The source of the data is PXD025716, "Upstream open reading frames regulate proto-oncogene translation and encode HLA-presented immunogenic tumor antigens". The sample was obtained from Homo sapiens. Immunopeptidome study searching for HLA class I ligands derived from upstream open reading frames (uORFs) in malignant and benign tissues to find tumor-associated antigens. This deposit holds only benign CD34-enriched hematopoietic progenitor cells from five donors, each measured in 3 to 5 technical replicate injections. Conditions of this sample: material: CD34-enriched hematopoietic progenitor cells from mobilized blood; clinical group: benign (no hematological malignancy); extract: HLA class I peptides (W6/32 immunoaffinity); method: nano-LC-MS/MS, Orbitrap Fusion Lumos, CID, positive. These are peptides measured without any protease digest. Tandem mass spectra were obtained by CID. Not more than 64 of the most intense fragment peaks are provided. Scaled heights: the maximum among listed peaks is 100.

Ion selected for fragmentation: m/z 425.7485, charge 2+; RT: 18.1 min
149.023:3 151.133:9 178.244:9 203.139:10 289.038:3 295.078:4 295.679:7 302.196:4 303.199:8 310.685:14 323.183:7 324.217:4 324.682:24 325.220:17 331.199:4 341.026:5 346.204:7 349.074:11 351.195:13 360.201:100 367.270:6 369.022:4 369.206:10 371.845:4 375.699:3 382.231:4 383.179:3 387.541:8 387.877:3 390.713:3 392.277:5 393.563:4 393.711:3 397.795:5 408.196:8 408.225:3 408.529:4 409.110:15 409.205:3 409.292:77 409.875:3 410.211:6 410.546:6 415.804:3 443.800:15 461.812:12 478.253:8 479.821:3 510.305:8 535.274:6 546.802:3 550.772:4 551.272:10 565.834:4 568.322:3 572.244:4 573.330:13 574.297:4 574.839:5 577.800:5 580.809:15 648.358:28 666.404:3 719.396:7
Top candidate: SPRHGLAL (99%)
Mods: none; Elemental formula: C37H63N13O10; Mass error: +0.4 ppm; Backbone bonds with an ion: 7 of 7; Precursor neutral mass: 849.482 Da; Residues the ladder does not order: none
Ion assignments: 203.139 (y2), 323.183 (b3-H2O), 324.682 (b6^2+), 351.195 (b7-H2O^2+), 360.201 (b7^2+), 382.231 (y7^2+), 478.253 (b4), 510.305 (y5), 535.274 (b5), 648.358 (b6), 666.404 (y6), 719.396 (b7)